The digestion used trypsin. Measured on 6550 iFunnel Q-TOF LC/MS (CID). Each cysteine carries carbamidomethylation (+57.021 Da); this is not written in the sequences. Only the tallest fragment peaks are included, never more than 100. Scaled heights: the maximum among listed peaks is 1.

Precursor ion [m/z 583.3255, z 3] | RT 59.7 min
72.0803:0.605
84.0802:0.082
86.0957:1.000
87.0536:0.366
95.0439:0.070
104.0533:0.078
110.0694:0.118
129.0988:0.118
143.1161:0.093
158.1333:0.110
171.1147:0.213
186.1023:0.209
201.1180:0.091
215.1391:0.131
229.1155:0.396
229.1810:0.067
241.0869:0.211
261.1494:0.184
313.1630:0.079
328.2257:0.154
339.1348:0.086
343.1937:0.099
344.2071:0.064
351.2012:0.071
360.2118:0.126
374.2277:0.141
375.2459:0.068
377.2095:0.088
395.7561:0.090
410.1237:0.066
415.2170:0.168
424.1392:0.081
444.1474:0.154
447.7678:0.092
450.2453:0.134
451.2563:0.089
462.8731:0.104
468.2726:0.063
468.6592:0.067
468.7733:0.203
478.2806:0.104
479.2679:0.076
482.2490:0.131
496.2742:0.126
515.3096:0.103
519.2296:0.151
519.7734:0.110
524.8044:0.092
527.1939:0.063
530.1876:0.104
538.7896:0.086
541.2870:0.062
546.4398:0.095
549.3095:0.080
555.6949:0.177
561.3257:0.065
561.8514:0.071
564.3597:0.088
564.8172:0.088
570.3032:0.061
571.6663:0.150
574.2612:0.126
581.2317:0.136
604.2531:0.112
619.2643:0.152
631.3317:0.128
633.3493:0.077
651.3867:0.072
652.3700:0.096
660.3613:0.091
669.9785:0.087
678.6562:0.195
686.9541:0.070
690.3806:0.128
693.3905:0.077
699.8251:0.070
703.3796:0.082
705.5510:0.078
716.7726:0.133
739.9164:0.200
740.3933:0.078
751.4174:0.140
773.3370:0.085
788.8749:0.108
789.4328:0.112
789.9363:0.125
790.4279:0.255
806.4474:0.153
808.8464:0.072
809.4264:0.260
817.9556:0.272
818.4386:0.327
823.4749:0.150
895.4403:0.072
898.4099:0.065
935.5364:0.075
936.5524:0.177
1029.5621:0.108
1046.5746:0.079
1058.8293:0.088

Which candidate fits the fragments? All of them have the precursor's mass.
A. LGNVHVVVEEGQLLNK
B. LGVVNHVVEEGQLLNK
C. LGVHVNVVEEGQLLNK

Option: B; peptide: LGVVNHVVEEGQLLNK. Ion matches (b and y): 9 for A, 11 for B and 9 for C.

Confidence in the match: 99%
Peak assignments: y9 1029.5621, y10 2+ 564.8172, y11 2+ 633.3493, y12 2+ 690.3806, y13 2+ 739.9164, y14 2+ 789.4328, y15 2+ 817.9556, b2 171.1147, b7 2+ 360.2118, b10 2+ 538.7896, b12 2+ 631.3317, y15-NH3 2+ 809.4264, a2 143.1161, VVNH internal 450.2453, Imm-V 72.0803, Imm-K-NH3 84.0802, Imm-L/I 86.0957, Imm-H 110.0694, y14 2+ 13C 789.9363